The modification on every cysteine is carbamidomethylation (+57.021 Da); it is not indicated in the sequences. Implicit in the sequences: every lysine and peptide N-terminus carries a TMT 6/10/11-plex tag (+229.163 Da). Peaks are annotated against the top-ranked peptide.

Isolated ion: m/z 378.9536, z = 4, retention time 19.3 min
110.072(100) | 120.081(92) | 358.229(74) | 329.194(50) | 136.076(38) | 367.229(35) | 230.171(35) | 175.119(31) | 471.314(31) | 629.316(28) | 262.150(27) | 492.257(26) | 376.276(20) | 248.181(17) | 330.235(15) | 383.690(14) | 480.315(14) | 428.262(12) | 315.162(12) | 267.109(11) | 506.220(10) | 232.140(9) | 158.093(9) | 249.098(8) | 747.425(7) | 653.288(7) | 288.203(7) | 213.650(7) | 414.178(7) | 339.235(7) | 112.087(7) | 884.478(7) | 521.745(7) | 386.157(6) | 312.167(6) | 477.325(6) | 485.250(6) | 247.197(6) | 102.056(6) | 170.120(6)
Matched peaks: 102.056 Imm-E, 110.072 Imm-H, 112.087 Imm-R-NH3, 120.081 Imm-F, 136.076 Imm-Y, 158.093 y1-NH3, 175.119 y1, 230.171 whole tag, 232.140 y2, 249.098 EH-H2O internal, 267.109 EH internal, 312.167 y3-NH3, 315.162 y5++, 329.194 y3, 330.235 a1, 358.229 b1, 383.690 y6++, 414.178 FEH internal, 471.314 b2, 492.257 y4, 521.745 y8++, 629.316 y5, 747.425 b4, 884.478 b5
Best hit: QIFEHHYPGR, high
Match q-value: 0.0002 | Protein: Asparagine synthetase [glutamine-hydrolyzing] (Asns, P49088) | Position in protein: 520-529 | Protein's organism: Rattus norvegicus | Residues the ladder does not order: F3-E4

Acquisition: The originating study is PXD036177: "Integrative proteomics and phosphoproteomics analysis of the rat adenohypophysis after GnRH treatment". Source organism: Rattus norvegicus. Protein cleavage by trypsin. Instrument used: Q Exactive HF. Fragmentation used: HCD.